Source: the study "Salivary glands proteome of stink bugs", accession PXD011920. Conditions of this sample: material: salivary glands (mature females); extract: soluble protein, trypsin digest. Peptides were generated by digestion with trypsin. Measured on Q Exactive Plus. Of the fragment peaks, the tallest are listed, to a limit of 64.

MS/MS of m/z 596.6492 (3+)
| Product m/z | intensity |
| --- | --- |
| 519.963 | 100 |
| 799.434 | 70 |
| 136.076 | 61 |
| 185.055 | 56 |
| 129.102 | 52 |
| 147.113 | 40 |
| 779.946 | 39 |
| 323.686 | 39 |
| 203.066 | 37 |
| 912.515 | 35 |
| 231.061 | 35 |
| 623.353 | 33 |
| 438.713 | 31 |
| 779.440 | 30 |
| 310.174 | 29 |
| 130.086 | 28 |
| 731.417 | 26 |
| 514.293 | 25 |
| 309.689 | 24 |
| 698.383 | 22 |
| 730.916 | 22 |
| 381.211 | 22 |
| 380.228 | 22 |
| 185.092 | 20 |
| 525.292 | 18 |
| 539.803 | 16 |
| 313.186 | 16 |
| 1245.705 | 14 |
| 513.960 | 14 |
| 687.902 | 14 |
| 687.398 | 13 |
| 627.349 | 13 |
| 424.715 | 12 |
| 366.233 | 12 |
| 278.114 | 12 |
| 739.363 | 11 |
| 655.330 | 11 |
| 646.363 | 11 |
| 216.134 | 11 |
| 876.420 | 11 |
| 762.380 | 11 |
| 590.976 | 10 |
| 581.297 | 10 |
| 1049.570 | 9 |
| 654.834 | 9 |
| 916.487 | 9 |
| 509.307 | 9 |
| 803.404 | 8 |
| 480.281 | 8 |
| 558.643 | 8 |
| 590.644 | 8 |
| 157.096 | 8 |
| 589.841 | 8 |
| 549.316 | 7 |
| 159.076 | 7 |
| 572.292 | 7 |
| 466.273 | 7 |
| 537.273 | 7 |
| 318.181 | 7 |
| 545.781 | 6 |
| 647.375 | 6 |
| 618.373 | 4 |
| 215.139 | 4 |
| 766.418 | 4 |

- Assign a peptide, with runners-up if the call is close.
  DDPSKPVHLTAFVAYK
How sure: 0.99
Competing matches: none

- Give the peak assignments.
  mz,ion
519.963,y14(3+)
799.434,y7
136.076,imm(Y)
129.102,y1-H2O
147.113,y1
779.946,y14(2+) iso1
203.066,a2
912.515,y8
231.061,b2
623.353,y11(2+)
438.713,b8(2+)
779.440,y14(2+)
310.174,y2
130.086,y1-NH3
731.417,y13(2+) iso1
698.383,y6
730.916,y13(2+)
381.211,y3
185.092,int(PS)
525.292,y9(2+)
313.186,int(PSK)
1245.705,y11
687.902,y12(2+) iso1
687.398,y12(2+)
627.349,y5
739.363,b7
655.330,b12(2+) iso1
646.363,int(PSKPVH)
216.134,int(SK)
876.420,b8
590.976,parent-NH3(3+)
581.297,b11(2+)
1049.570,y9
654.834,b12(2+)
509.307,int(PSKPV)
480.281,y4
590.644,parent-H2O(3+)
157.096,int(PS-CO)
572.292,b11-H2O(2+)
318.181,int(AFV)
545.781,b10(2+)
215.139,int(LT)